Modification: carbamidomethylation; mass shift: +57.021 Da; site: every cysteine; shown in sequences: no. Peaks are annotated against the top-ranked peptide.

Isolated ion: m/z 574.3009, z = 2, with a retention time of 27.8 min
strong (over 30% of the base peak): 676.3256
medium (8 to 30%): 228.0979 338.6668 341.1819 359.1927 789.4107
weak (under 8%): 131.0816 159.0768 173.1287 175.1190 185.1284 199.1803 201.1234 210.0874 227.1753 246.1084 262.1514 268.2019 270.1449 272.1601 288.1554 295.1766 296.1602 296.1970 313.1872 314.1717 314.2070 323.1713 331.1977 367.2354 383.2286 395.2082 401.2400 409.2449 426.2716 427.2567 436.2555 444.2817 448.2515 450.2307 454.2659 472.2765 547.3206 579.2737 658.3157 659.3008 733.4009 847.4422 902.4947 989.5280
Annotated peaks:
y1 +R: 175.1190
y2 +S: 262.1514
y4 +ST: 450.2307
y5 +E: 579.2737
y6 +P: 676.3256
y6^2: 338.6668
y7 +L: 789.4107
y7^2: 395.2082
y8 +L: 902.4947
y9 +S: 989.5280
b2 +AS: 159.0768
b3 +S: 246.1084
b4 +L: 359.1927
b5 +L: 472.2765
y6-H2O: 658.3157
y6-NH3: 659.3008
b3-H2O: 228.0979
b4-H2O: 341.1819
b5-H2O: 454.2659
a2: 131.0816
a4: 331.1977
a5: 444.2817
SL-CO internal: 173.1287
LL-CO internal: 199.1803
SL internal: 201.1234
LL internal: 227.1753
SSL-H2O internal: 270.1449
SSL internal: 288.1554
SLL-H2O internal: 296.1970
SLL internal: 314.2070
SSLL internal: 401.2400
Sequence: ASSLLPESTSR
P(correct): 99%
Chemical formula: C47H82N14O19; Calculated mass: 1146.5881 Da; Bond coverage: 8 of 10; Residues the ladder does not order: A1-S2, S8-T9

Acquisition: Sample conditions: run type: standard. The peptide ions were fragmented by HCD. Material: synthetic peptides.